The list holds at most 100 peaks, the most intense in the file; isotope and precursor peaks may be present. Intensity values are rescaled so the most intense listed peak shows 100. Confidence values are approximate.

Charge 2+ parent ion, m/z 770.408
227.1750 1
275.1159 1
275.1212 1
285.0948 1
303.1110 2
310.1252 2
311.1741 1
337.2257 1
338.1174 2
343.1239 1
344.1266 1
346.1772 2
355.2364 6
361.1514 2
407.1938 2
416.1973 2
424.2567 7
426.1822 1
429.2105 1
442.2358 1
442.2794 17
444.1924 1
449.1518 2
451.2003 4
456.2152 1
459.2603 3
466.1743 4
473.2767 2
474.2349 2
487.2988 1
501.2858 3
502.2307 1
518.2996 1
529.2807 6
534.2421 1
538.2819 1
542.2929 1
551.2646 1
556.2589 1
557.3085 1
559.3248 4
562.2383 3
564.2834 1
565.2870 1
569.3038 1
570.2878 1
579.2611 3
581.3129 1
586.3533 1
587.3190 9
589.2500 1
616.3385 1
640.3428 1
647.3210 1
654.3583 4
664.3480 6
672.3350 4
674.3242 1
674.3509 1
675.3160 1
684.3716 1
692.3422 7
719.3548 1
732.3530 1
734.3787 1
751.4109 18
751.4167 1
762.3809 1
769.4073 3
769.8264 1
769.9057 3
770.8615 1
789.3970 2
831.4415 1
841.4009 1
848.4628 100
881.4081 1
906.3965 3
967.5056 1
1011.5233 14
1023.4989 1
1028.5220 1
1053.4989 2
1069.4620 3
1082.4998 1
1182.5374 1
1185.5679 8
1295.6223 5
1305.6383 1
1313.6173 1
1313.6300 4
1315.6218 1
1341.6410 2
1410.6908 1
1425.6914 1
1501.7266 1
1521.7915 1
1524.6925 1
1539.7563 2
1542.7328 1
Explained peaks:
y4+	442.2794
y5+	557.3085
y6+	654.3583
y7+	751.4109
y8+	848.4628
y9+	1011.5233
y10+	1185.5679
y11+	1313.6300
b2+	227.1750
b3+	355.2364
b4+	529.2807
b5+	692.3422
b6+	789.3970
y7-NH3+	734.3787
y8-NH3+	831.4415
y11-H2O+	1295.6223
b3-H2O+	337.2257
b5-H2O+	674.3242
b5-NH3+	675.3160
a4+	501.2858
a5+	664.3480
int QC[Propionamide]-CO	275.1159
int QC[Propionamide]	303.1110
int C[Propionamide]Y	338.1174
int PPPD	407.1938
int LQC[Propionamide]	416.1973
int QC[Propionamide]Y	466.1743
int LQC[Propionamide]Y	579.2611
Matches:
1) LLQC[Propionamide]YPPPDPAVR, high, 99%
Mods: propionamide on C4
Elemental formula: C70H110N18O19S
Theoretical neutral mass: 1538.7915 Da
Intensity explained: 68%
Bond coverage: 8 of 12
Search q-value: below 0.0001
Protein: AP-2 complex subunit alpha-2 (AP2A2, O94973)
Residues: 264-276
Neutral mass: 1538.801 Da
Stretches of unproven order: P10-R13

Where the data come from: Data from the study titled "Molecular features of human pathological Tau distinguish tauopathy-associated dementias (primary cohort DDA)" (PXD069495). Taxon: Homo sapiens. Conditions of this sample: material: cerebral cortex; clinical group: chronic traumatic encephalopathy; extract: sarkosyl-insoluble fraction. The proteins were cleaved with trypsin. Tandem mass spectra were obtained on timsTOF Pro.